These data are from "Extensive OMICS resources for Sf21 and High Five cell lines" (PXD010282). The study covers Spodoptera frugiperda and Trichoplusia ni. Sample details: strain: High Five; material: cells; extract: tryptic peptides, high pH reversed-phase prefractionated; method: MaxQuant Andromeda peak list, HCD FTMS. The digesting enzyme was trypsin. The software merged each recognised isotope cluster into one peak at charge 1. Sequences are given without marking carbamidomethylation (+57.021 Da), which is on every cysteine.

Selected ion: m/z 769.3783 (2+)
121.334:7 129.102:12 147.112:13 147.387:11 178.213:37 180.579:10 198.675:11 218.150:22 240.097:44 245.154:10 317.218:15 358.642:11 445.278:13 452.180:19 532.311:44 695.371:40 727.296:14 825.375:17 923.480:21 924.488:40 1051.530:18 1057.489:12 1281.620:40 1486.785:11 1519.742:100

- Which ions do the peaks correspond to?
  147.112: y1, 218.150: y2, 317.218: y3, 445.278: y4, 532.311: y5, 695.371: y6, 923.480: y8, 1051.530: y9, 1281.620: y11, 129.102: y1-H2O, 240.097: b2-NH3, 727.296: b6-NH3, 825.375: b7-H2O

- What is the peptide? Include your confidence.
  QQTEQEVYSQVAK
Reliability: near certain

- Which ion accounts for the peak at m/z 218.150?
  The peak at m/z 218.150 is y2: the last 2 residues (AK), charge 1+.